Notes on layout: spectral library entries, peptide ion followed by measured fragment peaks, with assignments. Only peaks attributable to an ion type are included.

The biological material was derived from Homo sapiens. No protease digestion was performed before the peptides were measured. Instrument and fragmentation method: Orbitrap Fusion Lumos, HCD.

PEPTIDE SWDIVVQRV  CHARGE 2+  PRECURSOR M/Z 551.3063
mz=159.092 y=10 ion=W immonium
mz=201.123 y=9 ion=internal DI-CO
mz=229.118 y=3 ion=internal DI
mz=246.124 y=40 ion=a2
mz=274.118 y=31 ion=b2
mz=274.187 y=4 ion=y2
mz=302.113 y=6 ion=internal WD
mz=385.218 y=3 ion=y3-NH3
mz=389.145 y=39 ion=b3
mz=402.245 y=12 ion=y3
mz=474.234 y=6 ion=a4
mz=501.315 y=32 ion=y4
mz=502.228 y=6 ion=b4
mz=600.383 y=54 ion=y5
mz=713.468 y=32 ion=y6
mz=828.494 y=100 ion=y7
How sure: 99%